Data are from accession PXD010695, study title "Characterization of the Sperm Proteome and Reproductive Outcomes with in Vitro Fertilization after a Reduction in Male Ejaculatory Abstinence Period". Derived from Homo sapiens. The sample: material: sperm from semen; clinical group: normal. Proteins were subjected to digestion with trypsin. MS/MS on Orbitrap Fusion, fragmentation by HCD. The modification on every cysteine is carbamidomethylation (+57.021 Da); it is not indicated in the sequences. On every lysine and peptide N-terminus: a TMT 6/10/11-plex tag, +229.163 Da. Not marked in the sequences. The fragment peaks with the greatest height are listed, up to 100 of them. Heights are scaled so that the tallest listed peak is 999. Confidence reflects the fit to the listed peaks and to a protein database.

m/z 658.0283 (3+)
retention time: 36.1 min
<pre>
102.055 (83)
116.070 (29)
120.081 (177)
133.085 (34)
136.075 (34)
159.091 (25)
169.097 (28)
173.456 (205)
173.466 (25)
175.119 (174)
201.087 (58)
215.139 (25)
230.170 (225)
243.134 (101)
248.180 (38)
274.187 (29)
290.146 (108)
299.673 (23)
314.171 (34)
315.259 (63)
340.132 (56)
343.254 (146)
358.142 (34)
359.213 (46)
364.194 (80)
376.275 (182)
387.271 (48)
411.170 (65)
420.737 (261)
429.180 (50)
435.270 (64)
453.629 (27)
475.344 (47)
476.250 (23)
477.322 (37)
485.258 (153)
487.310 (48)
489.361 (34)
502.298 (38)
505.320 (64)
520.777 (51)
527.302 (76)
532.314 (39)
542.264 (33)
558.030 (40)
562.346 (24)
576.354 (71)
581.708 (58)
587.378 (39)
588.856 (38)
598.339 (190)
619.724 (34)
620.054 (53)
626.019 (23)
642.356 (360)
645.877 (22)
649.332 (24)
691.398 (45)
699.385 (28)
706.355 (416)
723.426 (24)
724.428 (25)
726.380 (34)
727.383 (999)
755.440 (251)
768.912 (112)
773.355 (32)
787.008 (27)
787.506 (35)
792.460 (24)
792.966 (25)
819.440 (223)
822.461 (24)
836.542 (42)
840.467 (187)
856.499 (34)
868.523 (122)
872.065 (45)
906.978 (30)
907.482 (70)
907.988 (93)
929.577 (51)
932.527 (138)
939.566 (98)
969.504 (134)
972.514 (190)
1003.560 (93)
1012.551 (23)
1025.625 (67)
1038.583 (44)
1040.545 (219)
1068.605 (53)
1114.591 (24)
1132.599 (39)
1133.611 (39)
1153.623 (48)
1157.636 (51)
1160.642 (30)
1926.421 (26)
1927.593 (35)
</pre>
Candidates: {"EPAAEIEALLGM(+15.99)DLVR": 0.99}
Modified residues: oxidation on M12; Elemental formula: C83[13C]4H147N20[15N]O28S; Calculated mass: 1971.0550 Da; Precursor error: +4.1 ppm; Cleavages seen: 14 of 15; Protein match: Secernin-1 (SCRN1, Q12765); Location: 99-114; Taxon: Homo sapiens
Peaks accounted for: 102.055 imm. E, 175.119 y1, 230.170 tag ion, 274.187 y2, 314.171 internal AEI, 359.213 b1, 387.271 y3, 502.298 y4, 527.302 b3, 598.339 b4, 642.356 y6-CH4SO, 649.332 y5, 699.385 a5, 706.355 y6, 727.383 b5, 755.440 y7-CH4SO, 819.440 y7, 822.461 b6-H2O, 840.467 b6, 868.523 y8-CH4SO, 932.527 y8, 939.566 y9-CH4SO, 969.504 b7, 1003.560 y9, 1012.551 a8, 1040.545 b8, 1068.605 y10-CH4SO, 1114.591 y10-H2O, 1132.599 y10, 1133.611 y10 13C, 1153.623 b9